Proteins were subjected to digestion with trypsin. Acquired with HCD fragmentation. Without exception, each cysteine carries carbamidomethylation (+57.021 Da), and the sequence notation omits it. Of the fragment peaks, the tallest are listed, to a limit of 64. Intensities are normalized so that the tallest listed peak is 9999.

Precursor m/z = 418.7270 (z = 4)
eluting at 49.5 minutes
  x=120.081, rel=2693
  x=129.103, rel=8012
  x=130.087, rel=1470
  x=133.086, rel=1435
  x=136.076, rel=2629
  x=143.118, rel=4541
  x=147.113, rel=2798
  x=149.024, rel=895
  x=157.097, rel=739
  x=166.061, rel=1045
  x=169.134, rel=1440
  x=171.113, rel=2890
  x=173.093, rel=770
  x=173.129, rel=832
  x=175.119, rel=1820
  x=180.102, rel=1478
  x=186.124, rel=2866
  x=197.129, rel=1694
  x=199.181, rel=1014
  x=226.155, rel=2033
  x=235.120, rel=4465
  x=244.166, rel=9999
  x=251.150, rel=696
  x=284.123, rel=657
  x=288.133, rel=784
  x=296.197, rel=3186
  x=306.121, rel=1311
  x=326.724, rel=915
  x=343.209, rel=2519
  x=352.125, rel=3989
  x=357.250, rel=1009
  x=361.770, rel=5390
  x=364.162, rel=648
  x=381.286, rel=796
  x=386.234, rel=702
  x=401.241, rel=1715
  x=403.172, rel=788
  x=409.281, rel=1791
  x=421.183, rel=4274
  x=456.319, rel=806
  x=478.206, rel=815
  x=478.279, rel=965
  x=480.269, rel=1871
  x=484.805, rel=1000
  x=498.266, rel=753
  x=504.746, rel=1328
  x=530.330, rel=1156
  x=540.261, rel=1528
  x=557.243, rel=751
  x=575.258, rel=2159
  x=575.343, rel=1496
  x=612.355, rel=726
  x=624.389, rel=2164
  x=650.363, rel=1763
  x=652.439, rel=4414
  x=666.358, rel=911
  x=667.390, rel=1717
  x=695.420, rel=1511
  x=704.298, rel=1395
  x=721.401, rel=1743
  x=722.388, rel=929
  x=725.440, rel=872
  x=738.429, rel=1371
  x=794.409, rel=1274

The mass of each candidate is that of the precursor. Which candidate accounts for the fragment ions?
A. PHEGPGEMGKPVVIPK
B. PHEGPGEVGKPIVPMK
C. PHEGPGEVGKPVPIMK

A, which is PHEGPGEMGKPVVIPK. Matched ions (b and y): 13 for A, 8 for B and 8 for C.

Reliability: confident, 99%
Annotation: y1 (147.113); y2 (244.166); y3 (357.250); y4 (456.319); y6 (652.439); y6^2 (326.724); y9^2 (484.805); b2 (235.120); b3 (364.162); b4 (421.183); b6 (575.258); b6^2 (288.133); b7 (704.298); y1-H2O (129.103); y1-NH3 (130.087); y2-H2O (226.155); b4-H2O (403.172); b6-H2O (557.243); int(EGP) (284.123); int(PVV) (296.197); int(PVVI) (409.281)